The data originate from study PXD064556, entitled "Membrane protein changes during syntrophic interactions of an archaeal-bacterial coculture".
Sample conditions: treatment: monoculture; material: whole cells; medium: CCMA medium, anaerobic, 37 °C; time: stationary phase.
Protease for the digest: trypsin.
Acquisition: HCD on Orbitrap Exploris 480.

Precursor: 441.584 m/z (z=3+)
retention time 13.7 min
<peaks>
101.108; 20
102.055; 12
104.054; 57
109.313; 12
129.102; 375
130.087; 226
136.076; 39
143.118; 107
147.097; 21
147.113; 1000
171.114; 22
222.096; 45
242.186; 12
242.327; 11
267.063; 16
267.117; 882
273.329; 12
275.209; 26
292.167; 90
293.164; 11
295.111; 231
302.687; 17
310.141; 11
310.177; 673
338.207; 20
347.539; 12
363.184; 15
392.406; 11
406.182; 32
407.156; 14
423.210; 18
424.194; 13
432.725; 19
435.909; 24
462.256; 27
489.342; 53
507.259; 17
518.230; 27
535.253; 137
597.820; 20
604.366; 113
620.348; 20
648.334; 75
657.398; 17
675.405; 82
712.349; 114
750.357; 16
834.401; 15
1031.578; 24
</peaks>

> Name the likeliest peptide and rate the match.
1. KYGGELADTLKK (prob. 99%)

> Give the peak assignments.
147.113 is y1, 129.102 is y1-H2O, 130.087 is y1-NH3, 535.253 is b5, 604.366 is y5, 292.167 is b2, 675.405 is y6, 648.334 is b6, 489.342 is y4, 136.076 is imm(Y), 518.230 is b5-NH3, 275.209 is y2, 1031.578 is y10, 435.909 is p-NH3+++, 338.207 is y6++, 101.108 is a1, 597.820 is y11++, 507.259 is a5, 657.398 is y6-H2O, 302.687 is y5++, 834.401 is b8, 407.156 is int. YGGE, 242.186 is int. LK, 102.055 is imm(E)

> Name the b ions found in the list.
b2, b5, b6 and b8.

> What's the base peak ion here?
The ion y1 gives the peak at m/z 147.113; it corresponds to the last residue (K), charge 1+.

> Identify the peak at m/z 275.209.
The ion y2 gives the peak at m/z 275.209; it corresponds to the last 2 residues (KK), charge 1+.